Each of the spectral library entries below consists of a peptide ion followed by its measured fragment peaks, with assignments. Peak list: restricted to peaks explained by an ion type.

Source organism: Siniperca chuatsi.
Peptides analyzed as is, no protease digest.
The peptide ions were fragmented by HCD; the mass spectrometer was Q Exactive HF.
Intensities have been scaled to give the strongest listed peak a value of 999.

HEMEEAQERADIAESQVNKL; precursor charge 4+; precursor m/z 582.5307
<mz>101.07</mz><i>87</i> = immonium Q
<mz>102.06</mz><i>293</i> = immonium E
<mz>104.05</mz><i>23</i> = immonium M
<mz>110.07</mz><i>304</i> = immonium H
<mz>132.10</mz><i>69</i> = y1
<mz>173.09</mz><i>42</i> = int(EA-CO)
<mz>187.07</mz><i>31</i> = int(AD)
<mz>198.09</mz><i>35</i> = int(SQ-H2O)
<mz>199.07</mz><i>51</i> = int(ES-H2O)
<mz>201.09</mz><i>103</i> = int(EA)
<mz>214.12</mz><i>25</i> = int(VN)
<mz>216.10</mz><i>156</i> = int(SQ)
<mz>217.08</mz><i>26</i> = int(ES)
<mz>239.11</mz><i>102</i> = a2
<mz>243.15</mz><i>161</i> = int(NK)
<mz>249.10</mz><i>89</i> = b2-H2O
<mz>260.20</mz><i>165</i> = y2
<mz>267.11</mz><i>376</i> = b2
<mz>315.17</mz><i>37</i> = int(SQV)
<mz>336.19</mz><i>50</i> = y6-NH3^2+
<mz>342.21</mz><i>41</i> = int(VNK)
<mz>344.70</mz><i>30</i> = y6^2+
<mz>357.21</mz><i>52</i> = y3-NH3
<mz>374.24</mz><i>207</i> = y3
<mz>380.14</mz><i>78</i> = b3-H2O
<mz>398.15</mz><i>51</i> = b3
<mz>456.28</mz><i>50</i> = y4-NH3
<mz>473.31</mz><i>210</i> = y4
<mz>527.19</mz><i>60</i> = b4
<mz>570.74</mz><i>22</i> = b9^2+
<mz>584.34</mz><i>90</i> = y5-NH3
<mz>601.37</mz><i>44</i> = y5
<mz>654.76</mz><i>54</i> = b11-H2O^2+
<mz>656.23</mz><i>104</i> = b5
<mz>663.77</mz><i>999</i> = b11^2+
<mz>688.40</mz><i>128</i> = y6
<mz>711.32</mz><i>22</i> = b12-H2O^2+
<mz>711.81</mz><i>27</i> = b12-H2O^2+ iso1
<mz>720.31</mz><i>433</i> = b12^2+
<mz>727.27</mz><i>34</i> = b6
<mz>746.83</mz><i>30</i> = b13-H2O^2+
<mz>755.83</mz><i>346</i> = b13^2+
<mz>799.43</mz><i>35</i> = y7-H2O
<mz>817.44</mz><i>72</i> = y7
<mz>820.35</mz><i>150</i> = b14^2+
<mz>854.86</mz><i>47</i> = b15-H2O^2+
<mz>863.87</mz><i>28</i> = b15^2+
<mz>927.90</mz><i>24</i> = b16^2+
How sure: 99%

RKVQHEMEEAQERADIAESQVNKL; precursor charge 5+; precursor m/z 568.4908
<mz>101.07</mz><i>169</i> = immonium Q
<mz>102.06</mz><i>413</i> = immonium E
<mz>104.05</mz><i>66</i> = immonium M
<mz>110.07</mz><i>192</i> = immonium H
<mz>132.10</mz><i>78</i> = y1
<mz>260.20</mz><i>146</i> = y2
<mz>325.20</mz><i>161</i> = b5^2+
<mz>357.21</mz><i>61</i> = y3-NH3
<mz>374.24</mz><i>185</i> = y3
<mz>389.72</mz><i>252</i> = b6^2+
<mz>455.24</mz><i>150</i> = b7^2+
<mz>473.31</mz><i>209</i> = y4
<mz>519.76</mz><i>116</i> = b8^2+
<mz>584.28</mz><i>97</i> = b9^2+
<mz>613.29</mz><i>999</i> = b15^3+
<mz>619.80</mz><i>88</i> = b10^2+
<mz>650.99</mz><i>374</i> = b16^3+
<mz>674.67</mz><i>226</i> = b17^3+
<mz>688.40</mz><i>130</i> = y6
<mz>717.68</mz><i>76</i> = b18^3+
<mz>718.01</mz><i>122</i> = b18^3+ iso1
<mz>778.43</mz><i>69</i> = b6
<mz>919.44</mz><i>257</i> = b15^2+
<mz>975.98</mz><i>127</i> = b16^2+
<mz>1011.50</mz><i>113</i> = b17^2+
How sure: 99%

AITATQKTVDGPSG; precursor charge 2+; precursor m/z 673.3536
<mz>101.07</mz><i>119</i> = immonium Q
<mz>157.13</mz><i>999</i> = a2
<mz>185.13</mz><i>561</i> = b2
<mz>242.11</mz><i>113</i> = y3-H2O
<mz>256.13</mz><i>74</i> = int(TAT-H2O)
<mz>260.12</mz><i>361</i> = y3
<mz>268.17</mz><i>183</i> = b3-H2O
<mz>274.14</mz><i>56</i> = int(TAT)
<mz>286.18</mz><i>209</i> = b3
<mz>298.14</mz><i>120</i> = int(TVD-H2O)
<mz>299.14</mz><i>83</i> = y4-H2O
<mz>316.15</mz><i>94</i> = int(TVD)
<mz>317.15</mz><i>147</i> = y4
<mz>339.20</mz><i>137</i> = b4-H2O
<mz>357.21</mz><i>62</i> = b4
<mz>358.21</mz><i>65</i> = int(TQK)
<mz>432.17</mz><i>55</i> = y5
<mz>444.24</mz><i>72</i> = int(KTVD)
<mz>457.28</mz><i>56</i> = int(QKTV)
<mz>568.31</mz><i>59</i> = b6-H2O
<mz>664.34</mz><i>98</i> = parent-H2O^2+
<mz>760.38</mz><i>175</i> = y8
<mz>870.43</mz><i>55</i> = y9-H2O
<mz>888.44</mz><i>92</i> = y9
<mz>989.50</mz><i>187</i> = y10
<mz>1060.53</mz><i>111</i> = y11
<mz>1143.56</mz><i>57</i> = y12-H2O
<mz>1161.57</mz><i>109</i> = y12
How sure: 99%

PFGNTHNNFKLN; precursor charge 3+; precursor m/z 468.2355
<mz>110.07</mz><i>494</i> = immonium H
<mz>120.08</mz><i>493</i> = immonium F
<mz>133.06</mz><i>716</i> = y1
<mz>172.07</mz><i>53</i> = int(GN)
<mz>205.10</mz><i>70</i> = int(FG)
<mz>211.12</mz><i>34</i> = int(TH-CO)
<mz>217.13</mz><i>999</i> = a2
<mz>229.09</mz><i>108</i> = int(NN)
<mz>229.12</mz><i>183</i> = y2-NH3
<mz>234.12</mz><i>47</i> = int(NF-CO)
<mz>239.11</mz><i>54</i> = int(TH)
<mz>245.13</mz><i>183</i> = b2
<mz>246.15</mz><i>321</i> = y2
<mz>252.11</mz><i>50</i> = int(HN)
<mz>262.12</mz><i>50</i> = int(NF)
<mz>276.17</mz><i>170</i> = int(FK)
<mz>302.15</mz><i>42</i> = b3
<mz>319.14</mz><i>52</i> = b6-NH3^2+
<mz>327.65</mz><i>91</i> = b6^2+
<mz>357.21</mz><i>42</i> = y3-NH3
<mz>366.15</mz><i>46</i> = int(HNN)
<mz>374.24</mz><i>148</i> = y3
<mz>376.16</mz><i>139</i> = b7-NH3^2+
<mz>384.67</mz><i>67</i> = b7^2+
<mz>410.18</mz><i>42</i> = int(GNTH)
<mz>416.19</mz><i>63</i> = b4
<mz>435.22</mz><i>36</i> = y7-NH3^2+
<mz>441.70</mz><i>170</i> = b8^2+
<mz>443.73</mz><i>51</i> = y7^2+
<mz>485.74</mz><i>59</i> = y8-NH3^2+
<mz>494.25</mz><i>44</i> = y8^2+
<mz>499.23</mz><i>60</i> = b5-H2O
<mz>503.30</mz><i>59</i> = y4-H2O
<mz>513.22</mz><i>74</i> = int(HNNF)
<mz>515.23</mz><i>45</i> = b9^2+
<mz>517.25</mz><i>36</i> = b5
<mz>521.31</mz><i>59</i> = y4
<mz>570.28</mz><i>36</i> = b10-H2O^2+
<mz>571.27</mz><i>122</i> = y10-NH3^2+
<mz>579.79</mz><i>129</i> = y10^2+
<mz>644.81</mz><i>97</i> = y11-NH3^2+
<mz>653.32</mz><i>71</i> = y11^2+
<mz>653.82</mz><i>85</i> = y11^2+ iso1
<mz>654.30</mz><i>65</i> = b6
<mz>732.37</mz><i>63</i> = y6-NH3
<mz>749.39</mz><i>58</i> = y6
<mz>886.45</mz><i>42</i> = y7
<mz>1012.43</mz><i>33</i> = b9-NH3
How sure: 99%